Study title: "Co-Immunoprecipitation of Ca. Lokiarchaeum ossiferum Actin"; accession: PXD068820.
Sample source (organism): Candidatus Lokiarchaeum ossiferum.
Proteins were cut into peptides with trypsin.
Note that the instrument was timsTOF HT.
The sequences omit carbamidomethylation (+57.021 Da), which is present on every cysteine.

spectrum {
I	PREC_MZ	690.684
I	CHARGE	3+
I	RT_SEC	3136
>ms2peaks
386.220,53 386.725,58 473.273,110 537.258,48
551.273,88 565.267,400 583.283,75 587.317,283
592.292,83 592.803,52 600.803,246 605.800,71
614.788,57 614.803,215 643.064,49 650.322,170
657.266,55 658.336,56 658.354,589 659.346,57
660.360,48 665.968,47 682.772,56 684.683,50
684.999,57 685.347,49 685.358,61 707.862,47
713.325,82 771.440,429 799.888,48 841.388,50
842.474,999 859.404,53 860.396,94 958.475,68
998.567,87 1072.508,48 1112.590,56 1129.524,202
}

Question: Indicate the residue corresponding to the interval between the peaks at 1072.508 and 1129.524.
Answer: The residue mass of glycine (G) is 57.021, which matches the gap of 57.016.

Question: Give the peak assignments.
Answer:
m/z 386.220: y7 2+
m/z 473.273: y4
m/z 565.267: b10 2+
m/z 587.317: y5
m/z 605.800: b11-H2O 2+
m/z 614.803: b11 2+
m/z 650.322: b12 2+
m/z 658.354: y6
m/z 684.683: parent-H2O 3+
m/z 771.440: y7
m/z 841.388: b7-H2O
m/z 842.474: y8
m/z 998.567: y10
m/z 1072.508: b9
m/z 1129.524: b10

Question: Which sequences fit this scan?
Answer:
1. LGHMWSFVNGVALANPTQK, probability 99%

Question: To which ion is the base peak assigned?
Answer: m/z 842.474 corresponds to y8, i.e. the last 8 residues (ALANPTQK), charge 1+.